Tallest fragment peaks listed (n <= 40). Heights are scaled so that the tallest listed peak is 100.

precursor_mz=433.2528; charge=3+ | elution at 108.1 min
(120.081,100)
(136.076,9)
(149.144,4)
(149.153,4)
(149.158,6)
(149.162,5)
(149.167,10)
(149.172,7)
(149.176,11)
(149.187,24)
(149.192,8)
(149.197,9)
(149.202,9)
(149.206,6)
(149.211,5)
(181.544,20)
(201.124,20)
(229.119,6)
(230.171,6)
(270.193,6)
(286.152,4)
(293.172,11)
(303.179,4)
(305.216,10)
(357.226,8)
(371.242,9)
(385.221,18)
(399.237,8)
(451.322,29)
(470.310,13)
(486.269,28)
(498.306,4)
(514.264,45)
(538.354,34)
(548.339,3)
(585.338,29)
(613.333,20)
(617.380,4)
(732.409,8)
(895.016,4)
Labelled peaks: 120.081 = Imm-F; 201.124 = a2; 229.119 = b2; 270.193 = internal LR; 286.152 = internal RE; 305.216 = cleaved tag; 357.226 = a3; 385.221 = b3; 399.237 = internal LRE; 451.322 = y1; 486.269 = a4; 498.306 = internal LREV; 514.264 = b4; 538.354 = y2; 585.338 = a5; 613.333 = b5
Sequence: DLREVFSK(tmtpro) [almost certain, 99%]
Calculated monoisotopic mass: 1296.7362 Da
Precursor mass error: +0.3 ppm
Intensity explained: 65%
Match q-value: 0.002
Precursor neutral mass: 1296.737 Da

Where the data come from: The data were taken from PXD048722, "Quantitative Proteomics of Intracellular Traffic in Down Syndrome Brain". The sample was taken from Mus musculus. Protein digestion was performed with trypsin. MS instrument: Orbitrap Fusion.